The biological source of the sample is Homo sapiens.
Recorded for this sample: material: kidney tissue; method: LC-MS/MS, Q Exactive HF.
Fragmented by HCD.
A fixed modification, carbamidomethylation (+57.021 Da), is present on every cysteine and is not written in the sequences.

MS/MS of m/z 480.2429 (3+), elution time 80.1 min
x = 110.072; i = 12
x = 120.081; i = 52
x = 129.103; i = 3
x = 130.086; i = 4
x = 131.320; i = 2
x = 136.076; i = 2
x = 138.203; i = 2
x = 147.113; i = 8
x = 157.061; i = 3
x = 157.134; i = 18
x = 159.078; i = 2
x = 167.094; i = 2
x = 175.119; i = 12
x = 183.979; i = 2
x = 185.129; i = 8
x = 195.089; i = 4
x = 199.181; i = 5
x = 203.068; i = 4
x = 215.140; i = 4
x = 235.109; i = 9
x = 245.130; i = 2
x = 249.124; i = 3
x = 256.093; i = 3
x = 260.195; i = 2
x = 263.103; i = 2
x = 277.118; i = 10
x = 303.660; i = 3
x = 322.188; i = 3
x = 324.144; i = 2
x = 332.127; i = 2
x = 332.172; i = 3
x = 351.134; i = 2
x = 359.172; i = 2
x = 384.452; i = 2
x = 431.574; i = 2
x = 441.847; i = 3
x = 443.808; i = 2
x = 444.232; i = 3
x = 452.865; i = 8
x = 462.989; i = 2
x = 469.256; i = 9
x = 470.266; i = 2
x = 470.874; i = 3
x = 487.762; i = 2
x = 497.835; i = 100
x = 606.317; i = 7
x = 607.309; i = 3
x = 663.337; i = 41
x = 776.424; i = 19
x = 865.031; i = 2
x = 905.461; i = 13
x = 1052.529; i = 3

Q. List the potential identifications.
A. LASDFEIGHFFR (99%)

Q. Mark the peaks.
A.
| m/z | ion |
|---|---|
| 175.119 | y(1) |
| 322.188 | y(2) |
| 469.256 | y(3) |
| 606.317 | y(4) |
| 303.660 | y(4) 2+ |
| 663.337 | y(5) |
| 332.172 | y(5) 2+ |
| 776.424 | y(6) |
| 905.461 | y(7) |
| 1052.529 | y(8) |
| 185.129 | b(2) |
| 444.232 | y(7)-H2O 2+ |
| 157.134 | a(2) |
| 159.078 | internal-AS |
| 167.094 | internal-GH-CO |
| 195.089 | internal-GH |
| 203.068 | internal-SD |
| 235.109 | internal-DF-CO |
| 249.124 | internal-FE-CO |
| 263.103 | internal-DF |
| 277.118 | internal-FE |
| 110.072 | immonium H |
| 120.081 | immonium F |

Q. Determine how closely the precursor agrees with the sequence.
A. Theoretical m/z 480.2420; mass error +1.9 ppm.

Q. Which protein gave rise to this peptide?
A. Nucleosome assembly protein 1-like 4 (NAP1L4, Q99733), residues 313 to 324.

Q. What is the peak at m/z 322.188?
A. The identity of the m/z 322.188 peak is y(2): the last 2 residues (FR), charge 1+.